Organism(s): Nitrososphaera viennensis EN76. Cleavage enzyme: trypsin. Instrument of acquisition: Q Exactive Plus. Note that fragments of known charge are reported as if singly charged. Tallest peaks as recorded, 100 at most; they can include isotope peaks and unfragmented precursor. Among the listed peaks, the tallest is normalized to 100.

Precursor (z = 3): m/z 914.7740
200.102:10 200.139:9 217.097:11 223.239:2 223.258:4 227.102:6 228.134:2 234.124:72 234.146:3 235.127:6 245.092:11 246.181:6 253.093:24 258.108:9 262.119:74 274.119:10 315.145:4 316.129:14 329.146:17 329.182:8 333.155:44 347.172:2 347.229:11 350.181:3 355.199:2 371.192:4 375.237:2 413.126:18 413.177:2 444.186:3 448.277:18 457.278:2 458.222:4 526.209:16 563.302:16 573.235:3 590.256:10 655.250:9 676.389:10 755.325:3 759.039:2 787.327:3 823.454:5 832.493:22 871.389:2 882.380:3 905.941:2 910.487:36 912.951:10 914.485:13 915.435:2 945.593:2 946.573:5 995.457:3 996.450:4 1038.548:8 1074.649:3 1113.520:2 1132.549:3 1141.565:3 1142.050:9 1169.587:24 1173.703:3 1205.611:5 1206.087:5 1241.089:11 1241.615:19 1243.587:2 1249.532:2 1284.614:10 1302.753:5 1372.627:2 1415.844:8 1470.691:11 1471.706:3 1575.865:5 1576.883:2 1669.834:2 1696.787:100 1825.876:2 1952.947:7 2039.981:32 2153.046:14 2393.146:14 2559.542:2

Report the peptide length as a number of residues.
A total of 24 residues.

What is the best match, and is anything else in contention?
NFAQEISGAKPEWDMQSFIDTTVK - high

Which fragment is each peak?
int(AQ) at 200.102; int(AK) at 200.139; int(PE) at 227.102; a2 at 234.124; a2 iso1 at 235.127; b2-NH3 at 245.092; y2 at 246.181; int(QE) at 258.108; b2 at 262.119; b3-H2O at 315.145; b3-NH3 at 316.129; int(AQE) at 329.146; int(ISGA) at 329.182; b3 at 333.155; int(FAQ) at 347.172; y3 at 347.229; int(KPE) at 355.199; int(QEI) at 371.192; b4-NH3 at 444.186; y4 at 448.277; int(QEIS) at 458.222; y5 at 563.302; b5-NH3 at 573.235; b5 at 590.256; y6 at 676.389; y7 at 823.454; y8 at 910.487; y15^2 at 912.951; y9 at 1038.548; y20-H2O^2 at 1132.549; y20^2 at 1141.565; y10 at 1169.587; y22^2 at 1241.089; y11 at 1284.614; y12 at 1470.691; y12 iso1 at 1471.706; y14 at 1696.787; y17 at 1952.947; y18 at 2039.981; y19 at 2153.046; y21-NH3 at 2393.146

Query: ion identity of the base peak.
The identity of the m/z 1696.787 peak is y14: the last 14 residues (PEWDMQSFIDTTVK), charge 1+.

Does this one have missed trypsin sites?
None present.

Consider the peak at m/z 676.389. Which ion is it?
m/z: 676.389 | Ion: y6 | Description: the last 6 residues (IDTTVK), charge 1+

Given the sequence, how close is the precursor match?
The calculated m/z equals 914.7742; accordingly, the error equals -0.2 ppm.